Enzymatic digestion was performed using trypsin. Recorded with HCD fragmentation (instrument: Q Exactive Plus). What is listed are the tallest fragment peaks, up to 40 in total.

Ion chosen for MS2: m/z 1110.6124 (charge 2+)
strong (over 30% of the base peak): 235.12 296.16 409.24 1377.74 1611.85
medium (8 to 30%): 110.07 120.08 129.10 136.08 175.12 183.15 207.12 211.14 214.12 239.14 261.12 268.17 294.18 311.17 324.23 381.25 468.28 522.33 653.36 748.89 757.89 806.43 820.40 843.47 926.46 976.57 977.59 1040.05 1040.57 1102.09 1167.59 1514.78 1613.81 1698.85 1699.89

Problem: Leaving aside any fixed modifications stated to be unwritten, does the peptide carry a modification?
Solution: Yep: formylation on the N-terminus.

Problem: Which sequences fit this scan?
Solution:
* (+27.99)-IPGLLSPHPLLQLSYTATDR | highly likely, 85%

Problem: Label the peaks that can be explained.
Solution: 110.07 imm H | 136.08 imm Y | 175.12 y1 | 207.12 int. PH-28 | 211.14 a2 | 235.12 int. PH | 239.14 b2 | 268.17 a3 | 296.16 b3 | 324.23 int. PLL | 381.25 a4 | 409.24 b4 | 468.28 int. PGLLS | 522.33 b5 | 748.89 y13-18^2 | 757.89 y13^2 | 806.43 y14^2 | 843.47 b8 | 926.46 y8 | 1040.05 y19^2 | 1102.09 parent-17^2 | 1167.59 y10 | 1377.74 y12 | 1514.78 y13 | 1611.85 y14 | 1698.85 y15

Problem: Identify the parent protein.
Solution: Fatty acid synthase (FASN, P49327), residues 1256 to 1275.

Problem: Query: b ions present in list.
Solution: b2, b3, b4, b5 and b8.

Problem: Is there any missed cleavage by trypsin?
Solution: None.

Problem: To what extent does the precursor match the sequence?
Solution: Taking 1110.6048 as the calculated m/z, the error equals +6.9 ppm.